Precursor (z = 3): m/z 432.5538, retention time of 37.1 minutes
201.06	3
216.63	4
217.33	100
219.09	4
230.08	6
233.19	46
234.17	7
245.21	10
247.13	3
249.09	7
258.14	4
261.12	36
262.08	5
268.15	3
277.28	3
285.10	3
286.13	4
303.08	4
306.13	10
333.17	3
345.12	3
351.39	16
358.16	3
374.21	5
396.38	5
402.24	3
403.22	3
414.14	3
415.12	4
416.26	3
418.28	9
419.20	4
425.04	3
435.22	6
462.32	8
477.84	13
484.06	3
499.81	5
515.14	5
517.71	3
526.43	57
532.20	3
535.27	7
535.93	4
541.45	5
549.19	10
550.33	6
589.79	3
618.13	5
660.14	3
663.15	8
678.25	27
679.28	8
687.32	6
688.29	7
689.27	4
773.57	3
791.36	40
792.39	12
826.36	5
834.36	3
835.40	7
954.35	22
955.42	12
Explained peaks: 245.21 b2; 285.10 y2-H2O; 286.13 y2-NH3; 303.08 y2; 351.39 y8^3+; 477.84 y7^2+; 526.43 y8^2+; 532.20 y4-NH3; 549.19 y4; 678.25 y5; 679.28 y5 isotope; 791.36 y6; 792.39 y6 isotope; 954.35 y7; 955.42 y7 isotope
Likeliest peptide: MLPYIEDMRK
Chance of being right: 0.99
Modifications: none; Calculated mass: 1294.6414 Da; Precursor mass error: -1.4 ppm; Explained intensity: 38%; Bond coverage: 6 of 9; From protein: 2-C-methyl-D-erythritol 2,4-cyclodiphosphate synthase (ispF, Q06756); Observed mass: 1294.640 Da; Order not shown by the fragments: M1-L2, D7-M8, R9-K10

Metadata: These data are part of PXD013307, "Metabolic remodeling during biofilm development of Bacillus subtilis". The origin of the sample is Bacillus subtilis subsp. subtilis NCIB 3610 = ATCC 6051 = DSM 10. enzyme=trypsin. The fragmentation method was HCD. The fragment scans are low resolution (about ±0.5 m/z).